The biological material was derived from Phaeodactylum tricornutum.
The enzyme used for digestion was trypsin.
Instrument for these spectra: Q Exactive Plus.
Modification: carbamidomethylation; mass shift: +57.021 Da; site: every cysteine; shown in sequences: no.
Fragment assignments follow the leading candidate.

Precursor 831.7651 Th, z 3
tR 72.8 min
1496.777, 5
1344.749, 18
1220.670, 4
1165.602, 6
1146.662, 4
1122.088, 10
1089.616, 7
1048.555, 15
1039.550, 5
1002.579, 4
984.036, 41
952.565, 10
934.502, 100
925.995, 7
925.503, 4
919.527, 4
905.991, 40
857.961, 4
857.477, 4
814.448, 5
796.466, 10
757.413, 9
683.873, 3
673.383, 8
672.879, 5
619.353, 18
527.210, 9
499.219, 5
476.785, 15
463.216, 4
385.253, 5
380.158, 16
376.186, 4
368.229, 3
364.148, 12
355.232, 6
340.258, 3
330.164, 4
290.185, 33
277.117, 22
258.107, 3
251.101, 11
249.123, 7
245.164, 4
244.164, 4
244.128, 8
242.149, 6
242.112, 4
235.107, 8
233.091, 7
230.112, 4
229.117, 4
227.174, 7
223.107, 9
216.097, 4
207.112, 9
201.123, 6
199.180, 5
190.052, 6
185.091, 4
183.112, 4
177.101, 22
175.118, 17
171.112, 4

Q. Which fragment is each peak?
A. 175.118: y1 +R, 385.253: y3 +PL, 796.466: y7, 952.565: y8 +R, 476.785: y8 2+, 619.353: y11 2+ +GLD, 683.873: y12 2+ +E, 757.413: y13 2+ +F, 905.991: y16 2+ +PSI, 934.502: y17 2+ +G, 984.036: y18 2+ +V, 1048.555: y19 2+ +E, 1122.088: y20 2+ +F, 1165.602: y21 2+ +S, 251.101: b2 +YS, 527.210: b4 +FE, 368.229: y3-NH3, 1220.670: y11-NH3, 1496.777: y13-NH3, 925.503: y17-H2O 2+, 925.995: y17-NH3 2+, 1039.550: y19-H2O 2+, 233.091: b2-H2O, 380.158: b3-H2O, 223.107: a2, 499.219: a4, 171.112: int GL, 183.112: int SI-H2O, 185.091: int PS, 201.123: int SI, 207.112: int SF-CO, 229.117: int EV, 235.107: int SF, 242.112: int GPS, 249.123: int FE-CO, 277.117: int FE, 364.148: int SFE, 376.186: int FEV, 463.216: int SFEV

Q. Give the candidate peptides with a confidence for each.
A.
1) YSFEVGPSIFEGLDRPSLNPLR	confident, 99%

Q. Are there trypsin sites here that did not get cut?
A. Missed cleavages: none.